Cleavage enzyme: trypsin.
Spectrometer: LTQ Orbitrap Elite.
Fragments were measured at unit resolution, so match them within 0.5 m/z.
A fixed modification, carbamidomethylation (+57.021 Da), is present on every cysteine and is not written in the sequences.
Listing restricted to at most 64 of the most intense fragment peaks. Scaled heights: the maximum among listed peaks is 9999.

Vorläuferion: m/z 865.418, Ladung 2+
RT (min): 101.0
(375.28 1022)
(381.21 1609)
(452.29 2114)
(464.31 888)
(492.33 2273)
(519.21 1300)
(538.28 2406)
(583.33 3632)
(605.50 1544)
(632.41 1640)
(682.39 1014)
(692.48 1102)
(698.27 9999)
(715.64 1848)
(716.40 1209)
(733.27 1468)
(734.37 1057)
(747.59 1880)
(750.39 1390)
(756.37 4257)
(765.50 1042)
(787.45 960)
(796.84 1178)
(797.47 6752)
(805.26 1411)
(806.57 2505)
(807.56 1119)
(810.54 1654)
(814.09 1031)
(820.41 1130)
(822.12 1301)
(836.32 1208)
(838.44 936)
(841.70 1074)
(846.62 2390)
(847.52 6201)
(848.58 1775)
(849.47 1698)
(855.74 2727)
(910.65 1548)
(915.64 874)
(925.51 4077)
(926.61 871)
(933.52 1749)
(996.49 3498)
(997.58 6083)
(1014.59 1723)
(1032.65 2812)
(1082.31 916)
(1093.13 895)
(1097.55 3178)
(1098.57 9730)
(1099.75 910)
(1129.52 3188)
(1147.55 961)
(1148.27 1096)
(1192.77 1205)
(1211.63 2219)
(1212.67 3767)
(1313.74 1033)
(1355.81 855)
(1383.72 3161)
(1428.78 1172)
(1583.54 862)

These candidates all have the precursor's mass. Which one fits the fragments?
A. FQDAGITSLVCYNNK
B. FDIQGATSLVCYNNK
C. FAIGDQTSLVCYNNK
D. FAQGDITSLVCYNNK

D, peptide FAQGDITSLVCYNNK.

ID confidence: 99%
Assigned peaks: 375.28 = y3, 519.21 = b5, 538.28 = y4, 632.41 = b6, 692.48 = y12 2+, 698.27 = y5, 733.27 = b7, 756.37 = y13 2+, 797.47 = y6, 820.41 = b8, 933.52 = b9, 997.58 = y8, 1014.59 = b10-H2O, 1032.65 = b10, 1098.57 = y9, 1099.75 = y9 M+1, 1211.63 = y10, 1355.81 = b12, 1383.72 = y12